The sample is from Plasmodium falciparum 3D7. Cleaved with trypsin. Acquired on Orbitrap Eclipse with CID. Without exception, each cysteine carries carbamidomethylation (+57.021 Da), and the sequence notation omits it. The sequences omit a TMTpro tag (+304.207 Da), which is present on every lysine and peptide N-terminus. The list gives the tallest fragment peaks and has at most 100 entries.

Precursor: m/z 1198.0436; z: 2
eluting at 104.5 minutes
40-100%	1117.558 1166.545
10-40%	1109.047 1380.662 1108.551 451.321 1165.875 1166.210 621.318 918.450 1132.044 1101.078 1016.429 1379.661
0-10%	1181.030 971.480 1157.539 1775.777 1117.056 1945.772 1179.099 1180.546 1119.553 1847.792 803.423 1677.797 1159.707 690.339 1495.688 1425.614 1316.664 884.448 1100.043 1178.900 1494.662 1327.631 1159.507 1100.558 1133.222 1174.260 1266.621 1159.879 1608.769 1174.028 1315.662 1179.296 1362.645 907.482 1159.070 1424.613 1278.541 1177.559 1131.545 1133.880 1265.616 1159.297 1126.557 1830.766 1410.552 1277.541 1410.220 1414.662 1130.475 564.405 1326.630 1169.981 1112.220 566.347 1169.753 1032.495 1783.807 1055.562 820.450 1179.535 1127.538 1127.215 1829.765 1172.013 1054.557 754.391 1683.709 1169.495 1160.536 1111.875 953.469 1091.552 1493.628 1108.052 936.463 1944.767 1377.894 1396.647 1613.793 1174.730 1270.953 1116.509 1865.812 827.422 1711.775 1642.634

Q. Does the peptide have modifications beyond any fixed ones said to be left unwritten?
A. Yes, the peptide bears phosphorylation on S4 and oxidation on M13.

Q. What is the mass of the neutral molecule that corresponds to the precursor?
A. 2394.073 Da; that is (m/z − 1.00728) times 2.

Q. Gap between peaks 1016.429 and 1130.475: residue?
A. The residue matching the gap of 114.046 is asparagine (N), residue mass 114.043.

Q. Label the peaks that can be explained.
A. {"451.321": "y1", "566.347": "y2", "621.318": "b3", "690.339": "y9(2+)", "803.423": "b5-98", "820.450": "y5-64", "827.422": "y4", "884.448": "y5", "907.482": "y6-64", "918.450": "b6-98", "953.469": "y6-18", "971.480": "y6", "1016.429": "b6", "1032.495": "b7-98", "1054.557": "y7-64", "1055.562": "y7-64+i", "1130.475": "b7", "1265.616": "y8", "1266.621": "y8+i", "1277.541": "b8", "1278.541": "b8+i", "1315.662": "y9-64", "1316.664": "y9-64+i", "1326.630": "b9-98", "1362.645": "y9-17", "1379.661": "y9", "1424.613": "b9", "1425.614": "b9+i", "1493.628": "b10-18", "1944.767": "b14"}

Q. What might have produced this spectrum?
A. SNDS[Phospho]IDNFFSGNM[Oxidation]DK
Posterior probability: 0.99